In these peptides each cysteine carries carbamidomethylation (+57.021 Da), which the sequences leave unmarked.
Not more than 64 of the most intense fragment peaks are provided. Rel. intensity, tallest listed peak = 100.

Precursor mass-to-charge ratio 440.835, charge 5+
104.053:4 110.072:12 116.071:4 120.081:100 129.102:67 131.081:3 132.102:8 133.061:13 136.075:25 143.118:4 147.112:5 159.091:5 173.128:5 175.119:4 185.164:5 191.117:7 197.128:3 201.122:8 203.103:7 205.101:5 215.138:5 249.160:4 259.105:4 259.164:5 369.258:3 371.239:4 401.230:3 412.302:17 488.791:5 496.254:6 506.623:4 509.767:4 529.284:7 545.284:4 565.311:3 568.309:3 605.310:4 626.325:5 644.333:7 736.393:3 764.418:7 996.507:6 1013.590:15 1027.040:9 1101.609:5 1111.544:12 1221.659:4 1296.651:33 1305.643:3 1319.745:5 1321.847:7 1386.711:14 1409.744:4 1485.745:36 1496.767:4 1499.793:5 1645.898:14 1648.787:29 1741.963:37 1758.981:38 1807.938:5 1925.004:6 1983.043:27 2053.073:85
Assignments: 147.112 is y1, 1111.544 is y8, 1296.651 is y10, 1409.744 is y11, 1496.767 is y12, 2053.073 is y17, 1027.040 is y17++, 129.102 is y1-H2O, 191.117 is a2, 110.072 is imm(H), 120.081 is imm(F), 159.091 is imm(W)
Candidate: FAERVTSLGKDWHRPCLK
Probability: 90%
Runners-up: none
Modifications: only the fixed ones
Molecular formula: C98H154N30O26S
Intensity explained: 42%
Cleavages seen: 6 of 17
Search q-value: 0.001
Source protein: Cysteine-rich protein 1 (Crip1, P63254)
Measured neutral mass: 2199.139 Da
Order taken from the database: A2-T6, G9-K10, D11-L17

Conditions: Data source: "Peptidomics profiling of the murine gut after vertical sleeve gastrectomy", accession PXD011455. Taxon: Mus musculus. Sample details: extract: 80% acetonitrile supernatant, HLB solid phase extraction, reduced and alkylated peptides. Digestion protocol: none (no protease). Recorded on Q Exactive.